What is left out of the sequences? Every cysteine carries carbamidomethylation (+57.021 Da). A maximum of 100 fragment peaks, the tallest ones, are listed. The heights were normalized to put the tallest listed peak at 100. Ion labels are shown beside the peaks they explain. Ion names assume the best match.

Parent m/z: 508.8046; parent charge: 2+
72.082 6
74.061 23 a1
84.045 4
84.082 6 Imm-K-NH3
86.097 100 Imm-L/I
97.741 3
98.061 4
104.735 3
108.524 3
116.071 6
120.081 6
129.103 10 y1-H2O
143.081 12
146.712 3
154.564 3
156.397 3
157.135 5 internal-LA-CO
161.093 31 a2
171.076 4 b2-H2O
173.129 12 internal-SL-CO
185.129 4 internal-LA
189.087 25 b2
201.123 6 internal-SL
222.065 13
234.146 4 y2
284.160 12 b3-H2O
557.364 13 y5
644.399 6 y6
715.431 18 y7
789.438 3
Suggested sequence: TSLASPLLSK (0.99)
PTMs: none; Chemical formula: C45H81N11O15; Calculated monoisotopic mass: 1015.5914 Da; Error: +3.2 ppm; Intensity explained: 80%; Cleavages seen: 5 of 9; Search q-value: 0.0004; Protein match: chitinase (SMACR_05265, A0A8S9A6J5); Residues: 87-96; Taxon: Sordaria macrospora; Precursor neutral mass: 1015.595 Da

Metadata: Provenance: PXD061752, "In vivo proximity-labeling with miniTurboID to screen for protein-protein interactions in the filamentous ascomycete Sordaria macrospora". The sample analysed here came from Sordaria macrospora. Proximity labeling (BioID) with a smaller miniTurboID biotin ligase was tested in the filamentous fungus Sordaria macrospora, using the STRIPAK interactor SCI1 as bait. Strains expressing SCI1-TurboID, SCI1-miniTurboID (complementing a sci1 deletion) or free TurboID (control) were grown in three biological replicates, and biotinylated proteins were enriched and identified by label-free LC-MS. Conditions of this sample: material: mycelium, biotin affinity-enriched proteins; medium: Biomalt maize medium. Digestion: trypsin. These spectra were measured on Q Exactive HF. The peak lists were processed by MaxQuant, which moves fragments of known charge to their 1+ m/z.